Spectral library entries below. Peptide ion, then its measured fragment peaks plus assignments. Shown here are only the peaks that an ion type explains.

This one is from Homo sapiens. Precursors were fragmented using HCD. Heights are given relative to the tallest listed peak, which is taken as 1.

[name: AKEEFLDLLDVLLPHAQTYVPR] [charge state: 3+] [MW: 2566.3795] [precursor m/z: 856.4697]
|Peak m/z|I(rel)|annotation|
|---|---|---|
|110.072|0.08|imm. H|
|120.081|0.10|imm. F|
|136.076|0.05|imm. Y|
|175.120|0.05|y1|
|183.113|0.04|b2-NH3|
|185.165|0.01|internal-VL-CO|
|187.109|0.06|internal-DV-CO|
|199.181|0.03|internal-LL-CO|
|200.139|0.10|b2|
|201.124|0.06|internal-LD-CO|
|207.125|0.02|internal-PH-CO|
|209.104|0.04|internal-HA|
|213.160|0.02|internal-VL|
|215.103|0.06|internal-DV|
|227.176|0.03|internal-LL|
|229.119|0.07|internal-LD|
|235.119|0.22|internal-PH|
|241.082|0.02|internal-EE-H2O|
|255.146|0.03|y2-NH3|
|259.093|0.03|internal-EE|
|272.172|0.11|y2|
|294.146|0.01|b5-H2O++|
|306.155|0.03|internal-PHA|
|311.172|0.03|b3-H2O|
|328.187|0.10|internal-LDV|
|329.184|0.06|b3|
|342.204|0.08|internal-LDL|
|371.240|0.03|y3|
|376.187|0.05|internal-FLD|
|388.150|0.04|internal-EEF-H2O|
|406.162|0.03|internal-EEF|
|440.215|0.02|b4-H2O|
|441.270|0.06|internal-LLDV|
|457.229|0.05|internal-DLLD|
|486.258|0.17|y8++|
|525.780|0.03|y9-H2O++|
|534.303|0.03|y4|
|534.784|0.20|y9++|
|577.301|0.01|a5|
|587.286|0.01|b5-H2O|
|587.803|0.01|b10++|
|591.327|0.04|y10++|
|605.294|0.03|b5|
|635.352|0.08|y5|
|647.869|0.01|y11++|
|698.323|0.01|internal-PHAQTY|
|700.358|0.03|b6-H2O|
|701.351|0.01|b6-NH3|
|718.381|0.04|b6|
|754.918|0.01|y13++|
|763.408|0.15|y6|
|833.404|0.06|b7|
|834.449|0.26|y7|
|928.482|0.02|b8-H2O|
|946.490|0.04|b8|
|971.505|0.11|y8|
|1050.563|0.01|y9-H2O|
|1051.536|0.01|y9-NH3|
|1059.580|0.02|b9|
|1068.560|1.00|y9|
|1174.604|0.06|b10|
|1181.638|0.15|y10|
|1273.668|0.04|b11|
|1294.728|0.11|y11|
|1386.770|0.02|b12|
|1393.791|0.03|y12|
|1508.835|0.04|y13|
$$$$
Estimated confidence: almost certain

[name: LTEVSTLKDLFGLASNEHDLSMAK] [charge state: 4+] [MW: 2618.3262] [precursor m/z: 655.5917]
|Peak m/z|I(rel)|annotation|
|---|---|---|
|120.081|0.32|imm. F|
|129.103|0.39|y1-H2O|
|130.087|0.12|y1-NH3|
|147.113|0.18|y1|
|187.145|0.50|a2|
|197.129|0.33|b2-H2O|
|201.124|0.30|y2-NH3|
|215.140|0.60|b2|
|218.151|0.14|y2|
|298.141|0.13|internal-EVS-H2O|
|316.151|0.09|internal-EVS|
|326.172|0.27|b3-H2O|
|344.183|0.12|b3|
|349.190|0.08|y3|
|401.200|0.10|y7++|
|436.225|0.14|y4|
|458.224|0.18|y13+++|
|504.287|1.00|internal-KDLF|
|522.746|0.08|y9++|
|549.308|0.13|y5|
|566.260|0.19|y10++|
|601.779|0.34|y11++|
|613.320|0.14|b6-H2O|
|652.868|0.07|b12++|
|658.316|0.09|y12++|
|664.333|0.17|y6|
|686.833|0.41|y13++|
|726.373|0.26|y20+++|
|759.391|0.20|y21+++|
|760.370|0.25|y14++|
|801.395|0.24|y7|
|802.407|0.40|y22+++|
|836.093|0.25|y23+++|
|874.422|0.24|y16++|
|930.445|0.12|y8|
|938.470|0.17|y17++|
|987.542|0.11|b9|
|1044.479|0.14|y9|
|1089.056|0.10|y20++|
|1131.515|0.26|y10|
|1202.544|0.21|y11|
$$$$
Estimated confidence: almost certain